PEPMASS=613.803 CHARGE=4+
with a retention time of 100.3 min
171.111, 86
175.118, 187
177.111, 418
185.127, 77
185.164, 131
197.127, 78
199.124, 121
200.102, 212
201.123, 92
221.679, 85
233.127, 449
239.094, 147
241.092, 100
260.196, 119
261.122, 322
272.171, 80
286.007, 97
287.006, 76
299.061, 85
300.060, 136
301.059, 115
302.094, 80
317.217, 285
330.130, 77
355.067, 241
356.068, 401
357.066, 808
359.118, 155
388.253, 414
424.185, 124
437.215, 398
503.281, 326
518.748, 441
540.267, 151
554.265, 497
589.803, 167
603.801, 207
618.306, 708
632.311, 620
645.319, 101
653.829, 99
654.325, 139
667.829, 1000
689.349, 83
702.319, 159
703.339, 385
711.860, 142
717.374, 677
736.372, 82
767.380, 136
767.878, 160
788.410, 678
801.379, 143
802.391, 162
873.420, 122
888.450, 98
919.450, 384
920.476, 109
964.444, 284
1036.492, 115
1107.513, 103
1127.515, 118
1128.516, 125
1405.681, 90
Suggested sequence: KMDTFIHYAVGAAQMAVDDAGLK (confidence 99%)
PTMs: none | Molecular formula: C108H170N28O33S2 | Calculated monoisotopic mass: 2451.1927 Da | Share of listed intensity explained: 57% | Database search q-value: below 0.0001 | From protein: 3-oxoacyl-[acyl-carrier-protein] synthase 2 (fabF, A0A0K2G906) | Taxon: Nitrospira moscoviensis | Order taken from the database: K1-I6, L22-K23
Interpreted peaks:
171.11 → internal-AV
200.10 → internal-AQ
260.20 → y2
302.09 → internal-DDA
317.22 → y3
330.13 → internal-VDD
359.12 → internal-DDAG
388.25 → y4
437.22 → b7(2+)
503.28 → y5
518.75 → b8(2+)
554.27 → b9(2+)
603.80 → b10(2+)
618.31 → y6
632.31 → b11(2+)
667.83 → b12(2+)
703.34 → b13(2+)
717.37 → y7
736.37 → b6
767.38 → b14(2+)
767.88 → b14(2+) isotope
788.41 → y8
873.42 → b7
919.45 → y9
1036.49 → b8
1107.51 → b9
1405.68 → b13

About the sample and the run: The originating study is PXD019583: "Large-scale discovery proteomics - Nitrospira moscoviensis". The sample derives from Nitrospira moscoviensis. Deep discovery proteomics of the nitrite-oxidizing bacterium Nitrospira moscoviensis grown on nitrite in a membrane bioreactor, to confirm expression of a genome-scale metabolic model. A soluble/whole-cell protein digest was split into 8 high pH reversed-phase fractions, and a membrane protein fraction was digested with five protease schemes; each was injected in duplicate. The proteins underwent trypsin digestion. Source instrument: Q Exactive.